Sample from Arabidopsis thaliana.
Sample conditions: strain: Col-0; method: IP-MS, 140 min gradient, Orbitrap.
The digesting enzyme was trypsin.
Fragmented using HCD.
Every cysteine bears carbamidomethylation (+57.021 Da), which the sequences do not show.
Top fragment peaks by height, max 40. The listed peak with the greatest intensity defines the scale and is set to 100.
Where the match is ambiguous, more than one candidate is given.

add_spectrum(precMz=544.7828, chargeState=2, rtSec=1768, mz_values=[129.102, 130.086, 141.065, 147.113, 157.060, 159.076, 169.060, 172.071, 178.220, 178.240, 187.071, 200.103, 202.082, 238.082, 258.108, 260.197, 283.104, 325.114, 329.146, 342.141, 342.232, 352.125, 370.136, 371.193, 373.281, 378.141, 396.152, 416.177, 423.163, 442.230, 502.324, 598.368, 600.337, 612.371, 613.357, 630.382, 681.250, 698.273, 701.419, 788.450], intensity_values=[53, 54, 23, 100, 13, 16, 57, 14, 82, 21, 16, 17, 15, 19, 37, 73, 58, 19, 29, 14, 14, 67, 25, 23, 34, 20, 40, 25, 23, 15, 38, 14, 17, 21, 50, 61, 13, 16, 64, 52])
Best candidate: EGNSAQEILK
Match probability: 99%
Not ruled out: none found
Modifications: none; Monoisotopic mass: 1087.5510 Da; Precursor mass error: +0.1 ppm; Explained intensity: 71%; Residues the ladder does not order: E1-G2
Identified fragments:
147.113  y1
260.197  y2
373.281  y3
502.324  y4
630.382  y5
701.419  y6
788.450  y7
187.071  b2
129.102  y1-H2O
130.086  y1-NH3
612.371  y5-H2O
613.357  y5-NH3
169.060  b2-H2O
283.104  b3-H2O
370.136  b4-H2O
698.273  b7-H2O
159.076  a2
172.071  int(GN)
200.103  int(AQ)
202.082  int(NS)
258.108  int(QE)
329.146  int(AQE)
371.193  int(QEI)
416.177  int(SAQE)
442.230  int(AQEI)